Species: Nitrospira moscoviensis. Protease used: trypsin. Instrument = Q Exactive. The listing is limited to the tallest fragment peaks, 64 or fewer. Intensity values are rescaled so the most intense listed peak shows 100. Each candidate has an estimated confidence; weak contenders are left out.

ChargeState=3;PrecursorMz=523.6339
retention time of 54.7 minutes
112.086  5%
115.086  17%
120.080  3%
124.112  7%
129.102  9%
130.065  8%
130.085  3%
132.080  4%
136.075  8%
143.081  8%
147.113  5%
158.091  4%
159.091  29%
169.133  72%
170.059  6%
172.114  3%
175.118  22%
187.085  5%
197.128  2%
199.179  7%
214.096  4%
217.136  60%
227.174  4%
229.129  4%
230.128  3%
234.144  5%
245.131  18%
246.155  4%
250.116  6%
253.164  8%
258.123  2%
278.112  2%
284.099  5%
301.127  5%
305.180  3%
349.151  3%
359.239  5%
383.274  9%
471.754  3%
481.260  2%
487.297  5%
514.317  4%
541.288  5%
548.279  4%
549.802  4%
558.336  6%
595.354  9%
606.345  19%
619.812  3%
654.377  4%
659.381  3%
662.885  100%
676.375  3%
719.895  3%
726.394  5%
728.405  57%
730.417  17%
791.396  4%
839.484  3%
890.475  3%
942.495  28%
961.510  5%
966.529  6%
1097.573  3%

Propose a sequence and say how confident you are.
{"IMLLRPDATAQIAR": 0.99}

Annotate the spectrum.
112.09 [immonium R-NH3], 158.09 [y1-NH3], 175.12 [y1], 199.18 [LL-CO internal], 217.14 [a2], 227.17 [LL internal], 229.13 [y2-NH3], 245.13 [b2], 246.16 [y2], 359.24 [y3], 383.27 [LLR internal], 471.75 [y9(2+)], 487.30 [y4], 514.32 [MLLR internal], 541.29 [y10-NH3(2+)], 549.80 [y10(2+)], 558.34 [y5], 606.35 [y11(2+)], 654.38 [y12-NH3(2+)], 659.38 [y6], 662.89 [y12(2+)], 719.90 [y13-NH3(2+)], 728.41 [y13(2+)], 730.42 [y7], 839.48 [b7], 942.50 [y9]
Likely co-fragmented peptide: AAWNYAVDKGWASK (3+), giving 143.08 [b2], 147.11 [y1], 234.14 [y2], 305.18 [y3], 548.28 [y5], 676.38 [y6], 791.40 [y7], 890.48 [y8], 961.51 [y9]